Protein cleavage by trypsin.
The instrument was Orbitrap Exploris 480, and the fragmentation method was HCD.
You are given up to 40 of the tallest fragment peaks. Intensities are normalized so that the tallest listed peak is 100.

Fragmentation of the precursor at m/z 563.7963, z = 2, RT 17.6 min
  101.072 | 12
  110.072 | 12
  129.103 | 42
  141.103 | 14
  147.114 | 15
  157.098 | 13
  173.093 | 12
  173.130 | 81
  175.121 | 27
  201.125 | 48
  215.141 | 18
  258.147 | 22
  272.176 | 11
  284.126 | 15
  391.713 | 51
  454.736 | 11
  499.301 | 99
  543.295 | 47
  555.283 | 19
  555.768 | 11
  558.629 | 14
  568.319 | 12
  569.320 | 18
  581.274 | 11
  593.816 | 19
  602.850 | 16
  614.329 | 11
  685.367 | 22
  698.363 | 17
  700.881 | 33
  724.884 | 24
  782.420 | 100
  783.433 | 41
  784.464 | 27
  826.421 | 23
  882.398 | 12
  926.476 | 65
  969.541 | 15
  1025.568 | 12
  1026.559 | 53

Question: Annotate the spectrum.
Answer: 173.130 a2, 175.121 y1, 201.125 b2, 258.147 b3, 284.126 int PAD, 391.713 y7++, 454.736 y9-H2O++, 499.301 y4, 555.283 prec-NH3++, 614.329 y5, 685.367 y6, 782.420 y7, 926.476 y9

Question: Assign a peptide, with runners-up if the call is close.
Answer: {"SLGSPADPLNR": "almost certain"}